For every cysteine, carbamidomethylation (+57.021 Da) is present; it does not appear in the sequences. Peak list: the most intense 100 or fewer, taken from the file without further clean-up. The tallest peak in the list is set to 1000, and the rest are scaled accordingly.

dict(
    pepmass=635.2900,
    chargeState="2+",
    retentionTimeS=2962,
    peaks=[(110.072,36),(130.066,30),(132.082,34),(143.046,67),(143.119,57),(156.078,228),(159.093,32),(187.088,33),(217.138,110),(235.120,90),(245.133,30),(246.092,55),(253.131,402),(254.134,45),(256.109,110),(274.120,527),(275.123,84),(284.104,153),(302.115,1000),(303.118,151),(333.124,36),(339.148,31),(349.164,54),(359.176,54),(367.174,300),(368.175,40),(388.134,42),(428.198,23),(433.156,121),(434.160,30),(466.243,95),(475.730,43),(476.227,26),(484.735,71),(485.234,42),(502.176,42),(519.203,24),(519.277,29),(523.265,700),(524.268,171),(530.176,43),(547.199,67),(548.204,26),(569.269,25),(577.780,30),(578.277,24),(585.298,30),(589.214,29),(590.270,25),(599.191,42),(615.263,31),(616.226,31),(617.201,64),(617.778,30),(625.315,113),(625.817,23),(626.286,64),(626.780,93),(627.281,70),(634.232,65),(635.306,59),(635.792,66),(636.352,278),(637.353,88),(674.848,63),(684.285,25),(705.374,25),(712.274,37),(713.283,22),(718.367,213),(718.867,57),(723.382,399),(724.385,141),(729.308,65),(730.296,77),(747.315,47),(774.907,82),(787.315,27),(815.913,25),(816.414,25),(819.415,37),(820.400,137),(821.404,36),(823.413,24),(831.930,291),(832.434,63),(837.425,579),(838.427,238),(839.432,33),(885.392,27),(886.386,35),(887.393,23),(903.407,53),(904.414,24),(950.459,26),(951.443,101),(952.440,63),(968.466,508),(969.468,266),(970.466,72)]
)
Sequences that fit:
  N(+0.98)WMNSLGVNPH (confident, 99%)
PTMs: deamidation on N1; Theoretical neutral mass: 1268.5608 Da; Precursor mass error: +3.7 ppm; Matched intensity: 77%; From protein: Plastin-3 (PLS3, P13797); Location: 405-415; Taxon: Homo sapiens; Order not shown by the fragments: S5-L6
Marked peaks:
| m/z | ion |
|---|---|
| 156.08 | y1 |
| 253.13 | y2 |
| 367.17 | y3 |
| 466.24 | y4 |
| 523.27 | y5 |
| 723.38 | y7 |
| 837.43 | y8 |
| 968.47 | y9 |
| 484.74 | y9^2 |
| 577.78 | y10^2 |
| 302.12 | b2 |
| 433.16 | b3 |
| 547.20 | b4 |
| 747.32 | b6 |
| 903.41 | b8 |
| 235.12 | y2-H2O |
| 349.16 | y3-H2O |
| 705.37 | y7-H2O |
| 819.42 | y8-H2O |
| 820.40 | y8-NH3 |
| 950.46 | y9-H2O |
| 951.44 | y9-NH3 |
| 475.73 | y9-H2O^2 |
| 569.27 | y10-NH3^2 |
| 284.10 | b2-H2O |
| 530.18 | b4-NH3 |
| 616.23 | b5-H2O |
| 617.20 | b5-NH3 |
| 729.31 | b6-H2O |
| 730.30 | b6-NH3 |
| 787.32 | b7-NH3 |
| 885.39 | b8-H2O |
| 886.39 | b8-NH3 |
| 274.12 | a2 |
| 519.20 | a4 |
| 626.29 | parent-H2O^2 |
| 626.78 | parent-NH3^2 |
| 246.09 | int MN |
| 333.12 | int MNS |
| 110.07 | imm H |
| 159.09 | imm W |
| 254.13 | y2 13C |
| 275.12 | a2 13C |
| 303.12 | b2 13C |
| 368.18 | y3 13C |
| 434.16 | b3 13C |
| 476.23 | y9-H2O^2 13C |
| 485.23 | y9^2 13C |
| 524.27 | y5 13C |
| 548.20 | b4 13C |
| 578.28 | y10^2 13C |
| 627.28 | parent-NH3^2 13C |
| 724.39 | y7 13C |
| 821.40 | y8-NH3 13C |
| 838.43 | y8 13C |
| 839.43 | y8 13C2 |
| 887.39 | b8-NH3 13C |
| 904.41 | b8 13C |
| 952.44 | y9-NH3 13C |
| 969.47 | y9 13C |
| 970.47 | y9 13C2 |

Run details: The biological source of the sample is Homo sapiens. Fragmentation was carried out by HCD.